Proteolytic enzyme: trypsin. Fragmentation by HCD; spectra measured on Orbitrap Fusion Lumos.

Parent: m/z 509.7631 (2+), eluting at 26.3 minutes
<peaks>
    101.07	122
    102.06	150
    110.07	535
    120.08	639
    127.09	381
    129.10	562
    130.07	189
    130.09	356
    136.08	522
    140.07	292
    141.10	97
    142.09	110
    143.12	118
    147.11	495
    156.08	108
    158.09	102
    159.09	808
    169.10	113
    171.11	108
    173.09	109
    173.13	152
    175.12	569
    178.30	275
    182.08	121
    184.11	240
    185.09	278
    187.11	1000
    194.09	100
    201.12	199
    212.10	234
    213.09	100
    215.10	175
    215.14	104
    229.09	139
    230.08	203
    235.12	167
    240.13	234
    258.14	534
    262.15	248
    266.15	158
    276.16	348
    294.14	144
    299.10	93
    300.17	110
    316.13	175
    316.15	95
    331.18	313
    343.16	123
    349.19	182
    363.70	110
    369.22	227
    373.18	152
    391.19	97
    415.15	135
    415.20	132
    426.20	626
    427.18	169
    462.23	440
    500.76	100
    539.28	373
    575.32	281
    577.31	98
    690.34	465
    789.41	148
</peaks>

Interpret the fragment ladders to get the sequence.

Converting the precursor at m/z 509.7631 (2+) to neutral mass gives 1017.512 Da.

y ladder, read from the C-terminal end, beginning with water plus a proton (19.018):
y1 147.11: +128.09 = K
y2 276.16: +129.05 = E
y3 462.23: +186.07 = W
y4 575.32: +113.09 = L/I
y5 690.34: +115.02 = D
y6 789.41: +99.07 = V
From: last y ion; to: whole peptide (MH+); difference: 229.11 = perhaps Q + T (order unknown)

These singly charged ions give only part of the sequence: (229.11 Da)VDLWEK. Leu and Ile weigh the same, so both are written L.

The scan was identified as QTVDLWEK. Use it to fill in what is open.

229.11 Da is QT, whose residues add up to 229.106.
The whole peptide comes to 1017.513 Da, against 1017.512 measured.

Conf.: very strong, 99%
Peak identities: 147.11 [y1 +K] | 276.16 [y2 +E] | 462.23 [y3 +W] | 575.32 [y4 +L] | 690.34 [y5 +D] | 789.41 [y6 +V] | 129.10 [y1-H2O] | 130.09 [y1-NH3] | 258.14 [y2-H2O] | 212.10 [b2-H2O] | 213.09 [b2-NH3] | 426.20 [b4-H2O] | 427.18 [b4-NH3] | 539.28 [b5-H2O] | 101.07 [a1] | 500.76 [precursor-H2O++] | 316.15 [TVD internal] | 415.20 [DLW internal] | 102.06 [imm E] | 159.09 [imm W]